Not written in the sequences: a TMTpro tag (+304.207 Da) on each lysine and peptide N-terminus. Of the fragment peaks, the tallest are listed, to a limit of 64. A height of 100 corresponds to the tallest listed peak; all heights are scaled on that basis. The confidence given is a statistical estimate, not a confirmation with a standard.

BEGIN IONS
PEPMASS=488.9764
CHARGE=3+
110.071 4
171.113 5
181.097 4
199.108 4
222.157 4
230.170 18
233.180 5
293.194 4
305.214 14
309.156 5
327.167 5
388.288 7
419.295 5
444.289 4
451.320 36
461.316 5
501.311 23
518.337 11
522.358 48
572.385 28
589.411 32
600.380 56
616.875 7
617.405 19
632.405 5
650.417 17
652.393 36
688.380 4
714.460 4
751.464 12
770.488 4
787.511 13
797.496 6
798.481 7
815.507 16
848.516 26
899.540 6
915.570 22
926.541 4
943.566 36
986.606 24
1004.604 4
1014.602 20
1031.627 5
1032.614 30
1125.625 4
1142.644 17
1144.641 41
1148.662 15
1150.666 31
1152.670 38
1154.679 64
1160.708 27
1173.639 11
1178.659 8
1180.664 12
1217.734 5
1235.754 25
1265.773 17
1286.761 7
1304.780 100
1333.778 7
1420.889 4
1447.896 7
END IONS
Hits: {"RGVPTQAK": "almost certain, 99%"}
Modified residues: only the fixed ones; Calculated mass: 1463.9069 Da; Intensity explained: 43%; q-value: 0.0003; Taxon: Mus musculus
Matched peaks: b3-NH3+ = 600.38, y2+ = 522.36, y1+ = 451.32, b6+ = 943.57, a3+ = 589.41, y5+ = 848.52, a7+ = 986.61, b2-NH3+ = 501.31, a6+ = 915.57, b7+ = 1014.60, b3+ = 617.41, y3+ = 650.42, b5+ = 815.51, tag ion = 305.21, a5+ = 787.51, y4+ = 751.46, b2+ = 518.34, b5-NH3+ = 798.48, b5-H2O+ = 797.50, y3-H2O+ = 632.41, int(PTQ) = 327.17, b1+ = 461.32, int(PTQ-H2O) = 309.16, b4+ = 714.46, b6-NH3+ = 926.54, y7+ = 1004.60

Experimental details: Source organism: Mus musculus. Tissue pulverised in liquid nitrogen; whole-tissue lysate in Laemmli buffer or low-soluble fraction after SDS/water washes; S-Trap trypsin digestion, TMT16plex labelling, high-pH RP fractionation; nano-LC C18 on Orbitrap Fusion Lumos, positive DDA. Conditions of this sample: strain: C57BL/6J; genotype: wild type; mixed in run: ages 6, 15, 24 and 30 months. Proteins were subjected to digestion with trypsin. Spectra from Orbitrap Fusion Lumos.